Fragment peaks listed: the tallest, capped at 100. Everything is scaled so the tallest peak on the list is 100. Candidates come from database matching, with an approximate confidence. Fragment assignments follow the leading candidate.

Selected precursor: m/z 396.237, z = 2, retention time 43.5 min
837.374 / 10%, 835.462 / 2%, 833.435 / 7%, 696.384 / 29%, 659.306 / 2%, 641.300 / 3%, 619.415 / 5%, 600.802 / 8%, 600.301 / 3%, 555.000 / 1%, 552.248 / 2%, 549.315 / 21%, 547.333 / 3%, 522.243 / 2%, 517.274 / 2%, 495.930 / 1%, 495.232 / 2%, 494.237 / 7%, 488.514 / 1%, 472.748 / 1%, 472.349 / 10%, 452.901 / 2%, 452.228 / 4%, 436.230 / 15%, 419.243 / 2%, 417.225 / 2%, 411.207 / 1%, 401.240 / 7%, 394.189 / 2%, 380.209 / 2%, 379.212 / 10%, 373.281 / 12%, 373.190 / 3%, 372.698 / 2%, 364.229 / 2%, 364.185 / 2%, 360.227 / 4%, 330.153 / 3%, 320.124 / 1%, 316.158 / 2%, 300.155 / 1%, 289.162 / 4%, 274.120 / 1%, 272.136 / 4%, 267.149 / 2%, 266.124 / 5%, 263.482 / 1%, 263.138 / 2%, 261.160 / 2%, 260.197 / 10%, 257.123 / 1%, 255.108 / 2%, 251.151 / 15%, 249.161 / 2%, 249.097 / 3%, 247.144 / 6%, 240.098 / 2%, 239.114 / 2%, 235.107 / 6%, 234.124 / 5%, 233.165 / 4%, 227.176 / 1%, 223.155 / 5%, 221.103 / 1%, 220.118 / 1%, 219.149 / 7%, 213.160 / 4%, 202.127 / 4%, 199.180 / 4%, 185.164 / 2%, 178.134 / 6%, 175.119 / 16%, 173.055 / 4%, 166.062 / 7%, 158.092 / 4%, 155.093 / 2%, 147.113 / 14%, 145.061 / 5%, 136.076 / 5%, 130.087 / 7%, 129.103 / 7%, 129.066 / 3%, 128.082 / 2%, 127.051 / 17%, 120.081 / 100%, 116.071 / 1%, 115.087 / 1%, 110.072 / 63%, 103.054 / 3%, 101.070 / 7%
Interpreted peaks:
- y1 +K, 147.113
- y2 +L, 260.197
- y3 +L, 373.281
- y4 +V, 472.349
- y5 +F, 619.415
- b2 +GD, 173.055
- b3 +F, 320.124
- y1-H2O, 129.103
- y1-NH3, 130.087
- a2, 145.061
- int FVL, 360.227
- imm(F), 120.081
Putative peptide: GDFVLLK
Certainty: 99%
Other candidates: none
Monoisotopic mass: 790.4589 Da; Matched intensity: 31%; Bonds covered: 5 of 6; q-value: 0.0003; Stretches of unproven order: G1-D2
Further peaks fit a co-eluting peptide: ILHQQQHFLFNR, charge 4, m/z 395.97; its peaks: y1 175.119, b2 227.176, y2 289.162, y3 436.230, y4 549.315, y5 696.384, y6 833.435

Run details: Sample conditions: organism: Treponema pedis; material: cell pellet. For digestion, trypsin was used. Spectrometer: Q Exactive.